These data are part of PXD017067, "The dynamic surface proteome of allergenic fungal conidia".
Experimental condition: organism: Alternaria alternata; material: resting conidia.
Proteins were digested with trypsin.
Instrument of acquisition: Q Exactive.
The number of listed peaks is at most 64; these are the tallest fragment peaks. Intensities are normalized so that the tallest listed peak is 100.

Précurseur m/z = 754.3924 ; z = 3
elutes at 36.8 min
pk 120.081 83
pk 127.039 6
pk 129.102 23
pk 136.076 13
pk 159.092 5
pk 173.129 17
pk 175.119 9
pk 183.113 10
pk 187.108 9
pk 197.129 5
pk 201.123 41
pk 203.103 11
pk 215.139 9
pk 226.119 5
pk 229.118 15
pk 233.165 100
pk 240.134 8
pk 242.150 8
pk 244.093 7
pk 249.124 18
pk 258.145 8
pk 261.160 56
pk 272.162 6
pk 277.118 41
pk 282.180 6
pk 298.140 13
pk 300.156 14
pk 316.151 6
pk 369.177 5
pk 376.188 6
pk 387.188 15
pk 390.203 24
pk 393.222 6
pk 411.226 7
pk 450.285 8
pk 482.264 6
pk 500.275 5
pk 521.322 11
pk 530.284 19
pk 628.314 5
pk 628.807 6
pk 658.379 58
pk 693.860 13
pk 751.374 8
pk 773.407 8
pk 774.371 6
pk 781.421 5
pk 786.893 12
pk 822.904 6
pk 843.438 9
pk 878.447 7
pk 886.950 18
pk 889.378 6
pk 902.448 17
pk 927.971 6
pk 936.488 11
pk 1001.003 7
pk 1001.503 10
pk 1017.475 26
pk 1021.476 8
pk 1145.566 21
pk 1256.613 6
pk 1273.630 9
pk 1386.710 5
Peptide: IFEVSLADLQKDEDHAFRK - 0.99
Formula: C101H157N27O32
Intensity explained: 81%
Measured neutral mass: 2260.155 Da
Residues whose order the peaks leave open: I1-F2, F17-K19
Fragment matches: 233.165 = a(2); 120.081 = imm(F); 658.379 = y(5); 261.160 = b(2); 201.123 = internal SL; 277.118 = internal FE; 1017.475 = y(8); 390.203 = b(3); 129.102 = y(1)-H2O; 1145.566 = y(9); 249.124 = internal FE-CO; 886.950 = y(15) 2+; 902.448 = y(7); 173.129 = internal SL-CO; 387.188 = internal SLAD; 229.118 = internal EV; 300.156 = internal LAD; 693.860 = y(11) 2+; 298.140 = internal EVS-H2O; 786.893 = y(13) 2+; 521.322 = y(4); 936.488 = y(16) 2+; 1001.503 = y(17) 2+ isotope; 183.113 = internal SL-H2O; 1273.630 = y(10); 187.108 = internal VS; 843.438 = y(14) 2+; 242.150 = internal LQ; 751.374 = y(12) 2+; 450.285 = y(3); 773.407 = y(6); 1001.003 = y(17) 2+; 272.162 = internal SLA; 316.151 = internal EVS; 1256.613 = y(10)-NH3; 927.971 = y(16)-NH3 2+; 628.807 = y(10)-NH3 2+; 376.188 = internal FEV; 628.314 = y(10)-H2O 2+; 1386.710 = y(11)